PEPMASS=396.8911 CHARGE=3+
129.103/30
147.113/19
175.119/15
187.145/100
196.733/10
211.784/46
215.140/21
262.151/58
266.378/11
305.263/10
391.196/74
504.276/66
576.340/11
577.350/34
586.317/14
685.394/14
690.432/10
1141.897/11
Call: KLESAGVIESR
Reliability: secure, 99%
Modifications: none
Elemental formula: C50H89N15O18
Share of listed intensity explained: 43%
Backbone bonds with an ion: 5 of 10
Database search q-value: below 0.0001
Source protein: Global transcriptional regulator CodY (codY, P39779)
Location: 223-233
Organism: Bacillus subtilis
Order not shown by the fragments: K1-G6
What each peak is: y1 = 175.119 | y2 = 262.151 | y3 = 391.196 | y4 = 504.276 | b6 = 586.317 | b7 = 685.394

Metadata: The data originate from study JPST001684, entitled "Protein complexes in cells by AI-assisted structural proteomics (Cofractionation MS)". Sample from Bacillus subtilis subsp. subtilis str. 168. Sample details: strain: 168. Protein cleavage by trypsin. Data were collected on Q Exactive.